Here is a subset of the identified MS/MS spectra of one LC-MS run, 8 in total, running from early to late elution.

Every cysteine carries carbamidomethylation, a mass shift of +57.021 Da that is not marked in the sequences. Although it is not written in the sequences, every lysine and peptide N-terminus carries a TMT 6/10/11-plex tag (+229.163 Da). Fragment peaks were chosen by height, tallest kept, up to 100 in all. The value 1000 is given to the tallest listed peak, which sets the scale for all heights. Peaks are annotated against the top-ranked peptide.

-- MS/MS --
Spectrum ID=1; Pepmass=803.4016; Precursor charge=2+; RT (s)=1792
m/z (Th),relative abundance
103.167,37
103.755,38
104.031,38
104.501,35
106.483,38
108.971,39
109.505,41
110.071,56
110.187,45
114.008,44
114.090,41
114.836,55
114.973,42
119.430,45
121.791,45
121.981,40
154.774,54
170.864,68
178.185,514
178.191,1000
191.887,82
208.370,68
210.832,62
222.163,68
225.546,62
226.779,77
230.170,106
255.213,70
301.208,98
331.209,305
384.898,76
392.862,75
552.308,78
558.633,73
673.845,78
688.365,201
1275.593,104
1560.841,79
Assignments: y3 (331.21), y6 (688.37), b1 (301.21), b4 (552.31), b10 (1275.59), H immonium (110.07), intact tag (230.17)
Putative peptide: AGGHHNDLEDVGR
Confidence: probable, 90%
Theoretical neutral mass: 1604.7858 Da
Cleavages seen: 4 of 12

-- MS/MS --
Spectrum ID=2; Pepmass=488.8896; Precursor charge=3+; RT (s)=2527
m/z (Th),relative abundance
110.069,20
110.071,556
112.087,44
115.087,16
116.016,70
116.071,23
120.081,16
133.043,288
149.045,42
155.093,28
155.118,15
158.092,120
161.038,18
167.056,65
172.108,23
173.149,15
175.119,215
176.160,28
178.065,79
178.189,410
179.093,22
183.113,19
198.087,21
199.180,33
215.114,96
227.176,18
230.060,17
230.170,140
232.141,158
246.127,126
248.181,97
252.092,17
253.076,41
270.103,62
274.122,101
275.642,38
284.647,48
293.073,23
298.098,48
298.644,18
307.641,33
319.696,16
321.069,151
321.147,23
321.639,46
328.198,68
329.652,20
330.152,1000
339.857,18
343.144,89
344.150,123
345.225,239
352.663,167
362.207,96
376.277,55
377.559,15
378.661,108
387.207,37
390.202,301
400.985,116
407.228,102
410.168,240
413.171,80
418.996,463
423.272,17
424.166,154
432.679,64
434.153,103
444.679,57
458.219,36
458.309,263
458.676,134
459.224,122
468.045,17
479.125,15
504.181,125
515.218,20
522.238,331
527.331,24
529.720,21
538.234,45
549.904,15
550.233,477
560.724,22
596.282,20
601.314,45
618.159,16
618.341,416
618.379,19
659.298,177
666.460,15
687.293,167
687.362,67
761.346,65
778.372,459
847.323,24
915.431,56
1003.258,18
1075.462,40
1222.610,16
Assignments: y1 (175.12), y2 (232.14), y3 (345.23), y4 (458.31), y5 (618.34), y6 (778.37), y7 (915.43), y7^2+ (458.22), y8 (1075.46), y8^2+ (538.23), b1 (390.20), b2 (550.23), b3 (687.29), b3^2+ (344.15), b4 (847.32), b4^2+ (424.17), b5^2+ (504.18), b6^2+ (560.72), y1-NH3 (158.09), y2-NH3 (215.11), y3-NH3 (328.20), y5-NH3 (601.31), y6-NH3 (761.35), y8-NH3^2+ (529.72), a1 (362.21), a2 (522.24), a3 (659.30), int. LL-CO (199.18), int. LL (227.18), int. CL-CO (246.13), int. CH-CO (270.10), int. CL (274.12), int. CC-CO (293.07), int. CH (298.10), int. CC (321.07), int. CLL (387.21), int. CCL (434.15), int. CHCC (618.16), H immonium (110.07), R-NH3 immonium (112.09), C(cam) immonium (133.04), intact tag (230.17)
Putative peptide: CCHCCLLGR
Confidence: secure, 99%
Theoretical neutral mass: 1463.6457 Da
Cleavages seen: 8 of 8

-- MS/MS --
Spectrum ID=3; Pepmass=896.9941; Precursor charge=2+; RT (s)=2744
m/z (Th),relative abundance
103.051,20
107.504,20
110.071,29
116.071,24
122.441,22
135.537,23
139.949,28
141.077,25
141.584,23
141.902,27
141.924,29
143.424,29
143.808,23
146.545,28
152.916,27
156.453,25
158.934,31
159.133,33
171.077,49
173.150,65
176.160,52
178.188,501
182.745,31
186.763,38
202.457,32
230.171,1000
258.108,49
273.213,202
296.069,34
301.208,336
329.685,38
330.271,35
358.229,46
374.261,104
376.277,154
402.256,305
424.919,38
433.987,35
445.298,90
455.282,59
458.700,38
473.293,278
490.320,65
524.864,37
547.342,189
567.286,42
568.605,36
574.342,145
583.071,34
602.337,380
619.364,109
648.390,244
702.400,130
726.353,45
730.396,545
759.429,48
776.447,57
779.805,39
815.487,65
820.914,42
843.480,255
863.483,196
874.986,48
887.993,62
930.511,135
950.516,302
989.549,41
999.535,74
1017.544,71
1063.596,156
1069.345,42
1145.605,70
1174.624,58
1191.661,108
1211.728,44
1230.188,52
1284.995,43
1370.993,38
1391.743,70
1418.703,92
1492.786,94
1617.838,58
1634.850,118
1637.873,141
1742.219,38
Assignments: y1 (376.28), y2 (490.32), y3 (547.34), y4 (648.39), y5 (776.45), y6 (863.48), y7 (950.52), y8 (1063.60), y9 (1191.66), y11 (1391.74), y12 (1492.79), b1 (301.21), b2 (402.26), b3 (473.29), b4 (602.34), b5 (730.40), b6 (843.48), b7 (930.51), b8 (1017.54), b9 (1145.61), y5-NH3 (759.43), y9-NH3 (1174.62), b3-H2O (455.28), b8-H2O (999.54), a1 (273.21), a2 (374.26), a3 (445.30), a4 (574.34), a5 (702.40), a6 (815.49), a8 (989.55), prec-H2O^2+ (887.99), int. EQ (258.11), intact tag (230.17)
Putative peptide: ATAEQISSQTGNK
Confidence: secure, 99%
Theoretical neutral mass: 1791.9732 Da
Cleavages seen: 12 of 12

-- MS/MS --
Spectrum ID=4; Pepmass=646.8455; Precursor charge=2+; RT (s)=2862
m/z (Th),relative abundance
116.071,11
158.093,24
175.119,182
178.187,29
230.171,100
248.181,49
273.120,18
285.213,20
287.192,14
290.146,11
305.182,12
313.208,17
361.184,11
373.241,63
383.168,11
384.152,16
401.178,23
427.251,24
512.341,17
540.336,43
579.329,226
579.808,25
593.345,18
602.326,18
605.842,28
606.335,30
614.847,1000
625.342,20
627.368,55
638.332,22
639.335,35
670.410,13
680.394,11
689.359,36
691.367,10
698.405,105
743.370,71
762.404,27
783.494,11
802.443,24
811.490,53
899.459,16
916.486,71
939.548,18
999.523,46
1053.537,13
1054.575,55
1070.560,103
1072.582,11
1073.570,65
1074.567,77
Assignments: y1 (175.12), y2 (290.15), y5 (602.33), y6 (689.36), y7 (802.44), y8 (916.49), b4 (691.37), b5 (762.40), y1-NH3 (158.09), y2-NH3 (273.12), y3-NH3 (401.18), y8-NH3 (899.46), b2-CH4SO (427.25), b3-CH4SO (540.34), b4-CH4SO (627.37), b5-CH4SO (698.41), b6-CH4SO (811.49), b7-CH4SO (939.55), b8-CH4SO (1054.58), prec-CH4SO^2+ (614.85), prec-NH3^2+ (638.33), intact tag (230.17)
Putative peptide: M[+15.9949]NLSAIQDR
Confidence: secure, 99%
Theoretical neutral mass: 1291.6757 Da
Cleavages seen: 7 of 8

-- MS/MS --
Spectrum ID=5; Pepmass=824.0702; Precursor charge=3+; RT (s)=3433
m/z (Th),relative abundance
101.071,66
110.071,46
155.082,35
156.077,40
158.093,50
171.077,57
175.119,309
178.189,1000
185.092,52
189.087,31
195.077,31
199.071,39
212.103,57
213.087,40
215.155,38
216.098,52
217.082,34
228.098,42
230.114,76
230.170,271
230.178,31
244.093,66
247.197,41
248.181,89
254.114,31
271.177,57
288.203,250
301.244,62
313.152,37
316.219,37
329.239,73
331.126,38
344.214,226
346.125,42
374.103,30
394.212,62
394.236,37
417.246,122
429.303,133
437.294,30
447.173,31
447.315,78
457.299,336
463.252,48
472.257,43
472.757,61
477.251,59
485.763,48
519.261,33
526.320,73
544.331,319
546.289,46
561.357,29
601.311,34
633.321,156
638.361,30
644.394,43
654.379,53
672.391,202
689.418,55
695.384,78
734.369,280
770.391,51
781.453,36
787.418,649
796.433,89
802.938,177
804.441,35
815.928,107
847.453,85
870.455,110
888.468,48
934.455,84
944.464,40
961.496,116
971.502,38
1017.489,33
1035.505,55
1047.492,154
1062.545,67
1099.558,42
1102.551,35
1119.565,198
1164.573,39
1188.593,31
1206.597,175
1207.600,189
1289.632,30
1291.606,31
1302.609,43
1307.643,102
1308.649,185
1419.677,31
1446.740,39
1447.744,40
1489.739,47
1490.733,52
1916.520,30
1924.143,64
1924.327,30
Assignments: y1 (175.12), y2 (288.20), y3 (417.25), y4 (546.29), y5 (633.32), y6 (734.37), y7 (847.45), y8 (961.50), y9 (1062.55), y10 (1119.57), y11 (1206.60), y12 (1307.64), b1 (344.21), b2 (457.30), b3 (544.33), b4 (672.39), b5 (787.42), b6 (934.46), b7 (1035.51), y1-NH3 (158.09), y2-NH3 (271.18), y8-NH3 (944.46), y11-H2O (1188.59), y12-H2O (1289.63), b3-H2O (526.32), b4-H2O (654.38), b5-NH3 (770.39), b6-CH4SO (870.46), b7-CH4SO (971.50), b7-H2O (1017.49), b8-CH4SO (1099.56), a1 (316.22), a2 (429.30), a4 (644.39), int. TS-H2O (171.08), int. TS (189.09), int. SE-H2O (199.07), int. TQ-H2O (212.10), int. SQ (216.10), int. SE (217.08), int. TQ (230.11), int. QD (244.09), int. SQD (331.13), int. SEE (346.13), int. TSEE (447.17), Q immonium (101.07), intact tag (230.17), y11 13C (1207.60)
Putative peptide: NISQDM[+15.9949]TQTSGTNLTSEELR
Confidence: secure, 99%
Theoretical neutral mass: 2469.1856 Da
Cleavages seen: 19 of 19

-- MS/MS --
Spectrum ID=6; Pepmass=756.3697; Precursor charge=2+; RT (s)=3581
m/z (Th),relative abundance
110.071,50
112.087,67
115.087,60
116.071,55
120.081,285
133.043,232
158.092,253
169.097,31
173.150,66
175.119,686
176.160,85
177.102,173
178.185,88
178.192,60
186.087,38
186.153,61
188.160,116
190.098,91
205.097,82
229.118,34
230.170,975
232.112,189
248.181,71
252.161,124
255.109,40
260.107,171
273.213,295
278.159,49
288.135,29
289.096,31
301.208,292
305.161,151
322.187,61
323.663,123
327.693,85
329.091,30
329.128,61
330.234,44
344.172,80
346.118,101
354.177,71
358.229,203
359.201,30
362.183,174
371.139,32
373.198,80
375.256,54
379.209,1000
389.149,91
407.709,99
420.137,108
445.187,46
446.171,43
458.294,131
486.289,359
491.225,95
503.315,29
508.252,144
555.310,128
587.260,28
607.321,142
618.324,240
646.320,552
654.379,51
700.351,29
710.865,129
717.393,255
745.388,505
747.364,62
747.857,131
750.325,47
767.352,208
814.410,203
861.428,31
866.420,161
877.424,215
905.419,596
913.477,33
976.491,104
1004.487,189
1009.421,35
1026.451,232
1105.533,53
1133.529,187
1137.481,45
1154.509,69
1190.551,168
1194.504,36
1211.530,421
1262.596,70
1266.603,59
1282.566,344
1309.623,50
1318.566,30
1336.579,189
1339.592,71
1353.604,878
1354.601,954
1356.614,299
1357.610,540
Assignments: y1 (175.12), y2 (322.19), y3 (379.21), y4 (508.25), y5 (607.32), y6 (767.35), y7 (866.42), y8 (1026.45), y9 (1154.51), y10 (1211.53), b1 (301.21), b2 (358.23), b3 (486.29), b4 (646.32), b5 (745.39), b6 (905.42), b7 (1004.49), b8 (1133.53), b9 (1190.55), y1-NH3 (158.09), y2-NH3 (305.16), y3-NH3 (362.18), y4-NH3 (491.23), y6-NH3 (750.33), y8-NH3 (1009.42), y9-NH3 (1137.48), y10-NH3 (1194.50), a1 (273.21), a2 (330.23), a3 (458.29), a4 (618.32), a5 (717.39), a6 (877.42), a7 (976.49), a8 (1105.53), prec-H2O^2+ (747.36), prec-NH3^2+ (747.86), int. GF-CO (177.10), int. GQ (186.09), int. GF (205.10), int. VE (229.12), int. CV-CO (232.11), int. CV (260.11), int. QC (289.10), int. GQC (346.12), int. CVE-H2O (371.14), int. CVE (389.15), int. CVC (420.14), int. GQCV (445.19), int. CVEG (446.17), R-NH3 immonium (112.09), F immonium (120.08), C(cam) immonium (133.04), intact tag (230.17)
Putative peptide: AGQCVCVEGFR
Confidence: secure, 99%
Theoretical neutral mass: 1510.7224 Da
Cleavages seen: 10 of 10

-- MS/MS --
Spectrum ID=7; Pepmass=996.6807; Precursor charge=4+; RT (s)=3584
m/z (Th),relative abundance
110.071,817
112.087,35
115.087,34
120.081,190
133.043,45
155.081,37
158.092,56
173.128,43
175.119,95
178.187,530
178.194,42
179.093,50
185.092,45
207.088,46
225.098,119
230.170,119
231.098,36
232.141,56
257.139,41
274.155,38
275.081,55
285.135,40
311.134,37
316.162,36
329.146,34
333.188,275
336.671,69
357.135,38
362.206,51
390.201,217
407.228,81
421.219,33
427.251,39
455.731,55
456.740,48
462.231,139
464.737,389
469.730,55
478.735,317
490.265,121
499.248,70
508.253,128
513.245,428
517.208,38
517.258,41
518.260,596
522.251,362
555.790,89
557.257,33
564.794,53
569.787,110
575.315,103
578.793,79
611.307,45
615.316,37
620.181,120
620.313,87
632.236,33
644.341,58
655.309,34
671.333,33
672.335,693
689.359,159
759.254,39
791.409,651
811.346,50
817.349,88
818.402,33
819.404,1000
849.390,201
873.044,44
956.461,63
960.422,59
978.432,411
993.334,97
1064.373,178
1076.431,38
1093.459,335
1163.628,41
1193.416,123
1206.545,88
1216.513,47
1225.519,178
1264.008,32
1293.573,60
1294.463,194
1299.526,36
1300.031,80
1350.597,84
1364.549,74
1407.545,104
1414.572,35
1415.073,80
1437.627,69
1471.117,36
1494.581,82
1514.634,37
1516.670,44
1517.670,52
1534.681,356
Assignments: y1 (175.12), y2 (232.14), y3 (333.19), y4 (462.23), y5 (575.32), y6 (689.36), y7 (849.39), y8 (978.43), y9 (1093.46), y10 (1206.55), y11 (1293.57), y12 (1350.60), y13 (1437.63), y14 (1534.68), y22^2+ (1264.01), y23^2+ (1299.53), y25^2+ (1414.57), y26^2+ (1471.12), y27^2+ (1514.63), b1 (390.20), b2 (518.26), b3 (615.32), b4 (672.34), b5 (819.40), b6 (956.46), b6^2+ (478.74), b7^2+ (522.25), b8^2+ (578.79), b19^2+ (1225.52), b19^3+ (817.35), y1-NH3 (158.09), y3-NH3 (316.16), y6-NH3^2+ (336.67), y8-H2O (960.42), y9-NH3 (1076.43), y14-H2O (1516.67), b4-NH3 (655.31), b6-H2O^2+ (469.73), b7-H2O^2+ (513.25), b8-H2O^2+ (569.79), b9-H2O^2+ (620.31), b19-H2O^2+ (1216.51), a1 (362.21), a2 (490.27), a4 (644.34), a5 (791.41), int. PG (155.08), int. PS (185.09), int. HS-H2O (207.09), int. HS (225.10), int. TE (231.10), int. FH-CO (257.14), int. CN (275.08), int. FH (285.14), int. PSGS (329.15), int. ECNI (517.21), int. PSGSID (557.26), int. PCSCD (620.18), H immonium (110.07), R-NH3 immonium (112.09), F immonium (120.08), C(cam) immonium (133.04), intact tag (230.17), y23^2+ 13C (1300.03), y25^2+ 13C (1415.07), y14-H2O 13C (1517.67)
Putative peptide: CQPGFHSLTEAGCRPCSCDPSGSIDECNIETGR
Confidence: secure, 99%
Theoretical neutral mass: 3982.6964 Da
Cleavages seen: 24 of 32

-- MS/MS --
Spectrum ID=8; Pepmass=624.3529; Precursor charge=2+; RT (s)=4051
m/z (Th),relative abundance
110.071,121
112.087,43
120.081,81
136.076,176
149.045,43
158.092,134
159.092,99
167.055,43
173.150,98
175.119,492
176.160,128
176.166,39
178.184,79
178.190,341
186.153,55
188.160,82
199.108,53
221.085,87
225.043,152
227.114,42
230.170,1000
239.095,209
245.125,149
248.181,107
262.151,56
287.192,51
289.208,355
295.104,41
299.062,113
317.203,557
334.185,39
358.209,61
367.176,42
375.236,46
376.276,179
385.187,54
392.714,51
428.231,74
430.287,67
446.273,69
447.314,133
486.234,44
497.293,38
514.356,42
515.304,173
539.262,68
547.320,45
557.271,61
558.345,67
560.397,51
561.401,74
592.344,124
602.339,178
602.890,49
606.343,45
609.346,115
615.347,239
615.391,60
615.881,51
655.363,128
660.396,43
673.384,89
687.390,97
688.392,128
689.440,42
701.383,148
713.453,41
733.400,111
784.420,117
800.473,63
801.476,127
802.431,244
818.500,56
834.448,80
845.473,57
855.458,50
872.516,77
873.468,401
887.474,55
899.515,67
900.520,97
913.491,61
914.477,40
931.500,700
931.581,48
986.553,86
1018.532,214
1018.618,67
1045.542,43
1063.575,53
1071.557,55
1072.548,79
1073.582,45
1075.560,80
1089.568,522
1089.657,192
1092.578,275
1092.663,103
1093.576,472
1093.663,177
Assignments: y1 (175.12), y2 (262.15), y3 (375.24), y4 (446.27), y5 (547.32), y6 (733.40), y7 (834.45), y8 (931.50), b1 (317.20), b3 (515.30), b4 (701.38), b5 (802.43), b6 (873.47), b7 (986.55), b8 (1073.58), y1-NH3 (158.09), y2-NH3 (245.13), y3-NH3 (358.21), y8-H2O (913.49), y8-NH3 (914.48), b3-H2O (497.29), b5-H2O (784.42), b6-H2O (855.46), a1 (289.21), a4 (673.38), a6 (845.47), prec-H2O^2+ (615.35), int. PTW-H2O (367.18), int. PTW (385.19), int. PTWT (486.23), int. PTWTA (557.27), R-NH3 immonium (112.09), W immonium (159.09), intact tag (230.17)
Putative peptide: SPTWTALSR
Confidence: secure, 99%
Theoretical neutral mass: 1246.6873 Da
Cleavages seen: 8 of 8

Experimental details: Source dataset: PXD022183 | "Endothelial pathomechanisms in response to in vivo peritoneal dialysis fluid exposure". The sample originates from Homo sapiens. Proteolysis was carried out with trypsin. Acquired on Q Exactive with HCD.